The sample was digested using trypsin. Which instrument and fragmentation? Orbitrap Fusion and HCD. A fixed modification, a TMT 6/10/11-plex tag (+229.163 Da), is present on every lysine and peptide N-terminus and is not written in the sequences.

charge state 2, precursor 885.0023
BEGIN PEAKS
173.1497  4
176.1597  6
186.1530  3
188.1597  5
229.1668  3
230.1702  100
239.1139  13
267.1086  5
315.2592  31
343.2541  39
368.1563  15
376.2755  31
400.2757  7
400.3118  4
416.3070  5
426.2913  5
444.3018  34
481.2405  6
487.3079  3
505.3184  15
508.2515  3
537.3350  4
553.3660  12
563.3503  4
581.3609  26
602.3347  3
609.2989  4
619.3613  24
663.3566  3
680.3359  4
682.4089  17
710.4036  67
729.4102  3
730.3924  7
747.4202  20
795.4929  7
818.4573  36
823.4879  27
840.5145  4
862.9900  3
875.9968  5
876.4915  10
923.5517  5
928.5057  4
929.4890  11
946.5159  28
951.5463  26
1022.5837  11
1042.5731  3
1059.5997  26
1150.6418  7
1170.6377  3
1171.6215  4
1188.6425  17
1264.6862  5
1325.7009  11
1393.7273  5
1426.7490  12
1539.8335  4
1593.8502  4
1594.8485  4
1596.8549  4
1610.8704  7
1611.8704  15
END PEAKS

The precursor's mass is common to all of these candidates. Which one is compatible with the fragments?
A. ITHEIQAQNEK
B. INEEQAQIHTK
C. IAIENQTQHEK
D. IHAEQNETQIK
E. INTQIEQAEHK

Chosen: A (ITHEIQAQNEK).

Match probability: 99%
Annotation:
| m/z | ion |
|---|---|
| 230.1702 | whole tag |
| 710.4036 | b4+ |
| 343.2541 | b1+ |
| 818.4573 | y5+ |
| 444.3018 | b2+ |
| 315.2592 | a1+ |
| 376.2755 | y1+ |
| 946.5159 | y6+ |
| 823.4879 | b5+ |
| 1059.5997 | y7+ |
| 581.3609 | b3+ |
| 951.5463 | b6+ |
| 619.3613 | y3+ |
| 747.4202 | y4+ |
| 1188.6425 | y8+ |
| 682.4089 | a4+ |
| 505.3184 | y2+ |
| 368.1563 | int. THE |
| 239.1139 | int. TH |
| 553.3660 | a3+ |
| 1426.7490 | y10+ |
| 1022.5837 | b7+ |
| 929.4890 | y6-NH3+ |
| 1325.7009 | y9+ |
| 876.4915 | precursor-NH3++ |
| 1150.6418 | b8+ |
| 795.4929 | a5+ |
| 730.3924 | y4-NH3+ |
| 481.2405 | int. THEI |
| 267.1086 | int. HE |
| 923.5517 | a6+ |
| 875.9968 | precursor-H2O++ |
| 416.3070 | a2+ |
| 426.2913 | b2-H2O+ |
| 1264.6862 | b9+ |
| 1393.7273 | b10+ |
| 928.5057 | y6-H2O+ |
| 563.3503 | b3-H2O+ |
| 1171.6215 | y8-NH3+ |
| 729.4102 | y4-H2O+ |
| 1042.5731 | y7-NH3+ |
| 1170.6377 | y8-H2O+ |
| 602.3347 | y3-NH3+ |
| 663.3566 | y9++ |
| 487.3079 | y2-H2O+ |
| 508.2515 | int. HEIQ |